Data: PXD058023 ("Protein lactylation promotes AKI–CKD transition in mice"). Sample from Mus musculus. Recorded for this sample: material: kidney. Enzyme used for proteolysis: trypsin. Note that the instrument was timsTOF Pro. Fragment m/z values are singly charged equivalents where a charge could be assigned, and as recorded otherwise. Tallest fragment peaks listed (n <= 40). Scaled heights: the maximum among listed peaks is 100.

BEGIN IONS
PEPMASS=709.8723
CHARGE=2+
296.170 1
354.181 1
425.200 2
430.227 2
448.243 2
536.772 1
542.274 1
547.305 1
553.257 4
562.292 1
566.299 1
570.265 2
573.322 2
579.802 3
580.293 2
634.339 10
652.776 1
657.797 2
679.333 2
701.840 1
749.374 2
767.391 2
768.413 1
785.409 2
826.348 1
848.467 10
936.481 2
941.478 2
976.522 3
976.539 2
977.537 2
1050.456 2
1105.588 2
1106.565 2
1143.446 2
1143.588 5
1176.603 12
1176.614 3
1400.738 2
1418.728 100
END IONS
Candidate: ELAEQK[hydroxyisobutyryl]SVETAK
Match confidence: fairly high, 90%
Runners-up: n/a
PTMs: hydroxyisobutyrylation on K6; Molecular formula: C60H103N15O24; Precursor error: +0.0 ppm; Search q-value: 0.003; Order taken from the database: E1-L2, E9-K12
Matched peaks:
y4: 448.243
y5: 547.305
y6: 634.339
y7: 848.467
y8: 976.539
y9: 1105.588
y10: 1176.614
b6: 785.409
y4-H2O: 430.227
y10-H2O²⁺: 579.802
y10-NH3²⁺: 580.293
b4-H2O: 425.200
b5-H2O: 553.257
b6-H2O: 767.391
b9-NH3²⁺: 542.274